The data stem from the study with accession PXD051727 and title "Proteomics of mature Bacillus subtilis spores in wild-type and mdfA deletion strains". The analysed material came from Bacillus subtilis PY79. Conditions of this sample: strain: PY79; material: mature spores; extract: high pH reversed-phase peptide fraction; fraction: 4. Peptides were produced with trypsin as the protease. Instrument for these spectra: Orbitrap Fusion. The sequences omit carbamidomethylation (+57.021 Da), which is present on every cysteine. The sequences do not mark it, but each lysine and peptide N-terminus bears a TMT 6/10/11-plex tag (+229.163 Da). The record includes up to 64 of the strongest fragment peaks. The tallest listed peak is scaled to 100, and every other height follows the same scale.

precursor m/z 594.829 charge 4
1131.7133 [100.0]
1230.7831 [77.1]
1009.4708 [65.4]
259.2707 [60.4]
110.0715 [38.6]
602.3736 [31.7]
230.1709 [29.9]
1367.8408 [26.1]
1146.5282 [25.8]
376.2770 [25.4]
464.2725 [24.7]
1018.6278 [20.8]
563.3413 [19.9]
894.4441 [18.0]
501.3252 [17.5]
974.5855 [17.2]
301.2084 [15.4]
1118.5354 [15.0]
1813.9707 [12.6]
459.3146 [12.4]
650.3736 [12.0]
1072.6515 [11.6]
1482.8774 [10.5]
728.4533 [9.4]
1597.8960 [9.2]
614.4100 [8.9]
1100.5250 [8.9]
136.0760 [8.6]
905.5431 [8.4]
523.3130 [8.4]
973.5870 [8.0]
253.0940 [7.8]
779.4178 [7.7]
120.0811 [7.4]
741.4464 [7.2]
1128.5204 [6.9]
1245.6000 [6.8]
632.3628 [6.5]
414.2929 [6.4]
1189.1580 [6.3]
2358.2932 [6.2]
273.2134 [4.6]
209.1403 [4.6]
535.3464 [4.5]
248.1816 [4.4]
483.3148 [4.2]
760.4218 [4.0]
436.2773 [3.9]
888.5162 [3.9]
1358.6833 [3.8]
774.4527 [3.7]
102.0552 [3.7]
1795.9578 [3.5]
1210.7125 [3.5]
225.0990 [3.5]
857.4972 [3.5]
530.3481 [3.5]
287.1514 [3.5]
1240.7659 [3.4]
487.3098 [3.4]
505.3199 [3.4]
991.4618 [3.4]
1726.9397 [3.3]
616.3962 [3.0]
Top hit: AYVSEDDHVLLFRPEK
Est. probability: 99%
Molecular formula: C103[13C]8H172N24[15N]2O31
Calculated mass: 2375.2891 Da
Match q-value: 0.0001
Protein: Branched-chain-amino-acid aminotransferase 2 (ilvK, P39576)
Observed mass: 2375.287 Da
Marked peaks:
y7: 1131.7133
y8: 1230.7831
b7: 1009.4708
immonium H: 110.0715
y3: 602.3736
tag ion: 230.1709
y9: 1367.8408
b8: 1146.5282
y1: 376.2770
b2: 464.2725
y6: 1018.6278
b3: 563.3413
b6: 894.4441
b1: 301.2084
a8: 1118.5354
y13: 1813.9707
b4: 650.3736
y10: 1482.8774
y11: 1597.8960
immonium Y: 136.0760
y5: 905.5431
internal-DH: 253.0940
b5: 779.4178
immonium F: 120.0811
y4-17: 741.4464
b8-18: 1128.5204
b9: 1245.6000
b4-18: 632.3628
a1: 273.2134
a3: 535.3464
a2: 436.2773
y5-17: 888.5162
b10: 1358.6833
immonium E: 102.0552
y13-18: 1795.9578
internal-DH-28: 225.0990
internal-LLFR: 530.3481
y2-18: 487.3098
y2: 505.3199
b7-18: 991.4618
y12: 1726.9397